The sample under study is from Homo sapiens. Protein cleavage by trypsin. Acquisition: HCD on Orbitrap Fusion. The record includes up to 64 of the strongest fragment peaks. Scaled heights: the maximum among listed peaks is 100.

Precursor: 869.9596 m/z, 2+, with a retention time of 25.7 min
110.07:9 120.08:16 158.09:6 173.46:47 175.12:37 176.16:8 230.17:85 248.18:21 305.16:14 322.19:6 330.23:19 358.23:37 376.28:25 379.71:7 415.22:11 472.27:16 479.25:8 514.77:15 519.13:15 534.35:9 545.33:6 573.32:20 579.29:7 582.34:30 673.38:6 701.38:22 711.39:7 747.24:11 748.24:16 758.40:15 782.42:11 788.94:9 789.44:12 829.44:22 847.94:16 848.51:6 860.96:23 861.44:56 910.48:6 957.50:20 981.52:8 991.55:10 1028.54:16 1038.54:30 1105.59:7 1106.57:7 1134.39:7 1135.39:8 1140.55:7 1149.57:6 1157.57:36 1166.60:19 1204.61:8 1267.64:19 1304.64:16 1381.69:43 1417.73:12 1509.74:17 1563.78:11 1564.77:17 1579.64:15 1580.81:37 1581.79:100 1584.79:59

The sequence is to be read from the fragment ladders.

Precursor m/z 869.9596 at 2+ works out to 1737.905 Da neutral mass.

y-ion series, C-terminus onward, starting at 19.018 (water plus a proton):
y1 175.12: +156.10 = R
y2 322.19: +147.07 = F
y4 582.34: +260.15 = tentatively F + L/I, order unknown
y5 711.39: +129.05 = E
y6 782.42: +71.03 = A
y7 910.48: +128.06 = Q
y8 981.52: +71.04 = A
y9 1038.54: +57.02 = G
y10 1166.60: +128.06 = Q
y11 1267.64: +101.04 = T
y12 1381.69: +114.05 = N
The last y ion falls 357.22 short of MH+, which corresponds to Q with the terminal +229.16

Stepping through the b ions from the N-terminus, beginning from a proton (1.007):
b1 358.23: +357.22 = Q with the terminal +229.16
b2 472.27: +114.04 = N
b3 573.32: +101.05 = T
b4 701.38: +128.06 = Q
b5 758.40: +57.02 = G
b6 829.44: +71.04 = A
b7 957.50: +128.06 = Q
b8 1028.54: +71.04 = A
b9 1157.57: +129.03 = E
b10 1304.64: +147.07 = F
b11 1417.73: +113.09 = L/I
The whole peptide (MH+ - H2O) lies 303.17 above the last b ion, matching tentatively F + R, order unknown

We match the spectrum to [TMT6plex]-QNTQGAQAEFLFR, calculated mass 1737.900 Da. The masses do not tell L from I, so that choice is not read from the ladders.

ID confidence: confident
Ions assigned: 120.08: immonium F; 158.09: y1-NH3; 175.12: y1; 230.17: intact tag; 305.16: y2-NH3; 322.19: y2; 330.23: a1; 358.23: b1; 472.27: b2; 545.33: a3; 573.32: b3; 582.34: y4; 673.38: a4; 701.38: b4; 711.39: y5; 758.40: b5; 782.42: y6; 829.44: b6; 860.96: precursor-H2O^2; 861.44: precursor-NH3^2; 910.48: y7; 957.50: b7; 981.52: y8; 1028.54: b8; 1038.54: y9; 1140.55: b9-NH3; 1149.57: y10-NH3; 1157.57: b9; 1166.60: y10; 1267.64: y11; 1304.64: b10; 1381.69: y12; 1417.73: b11; 1564.77: b12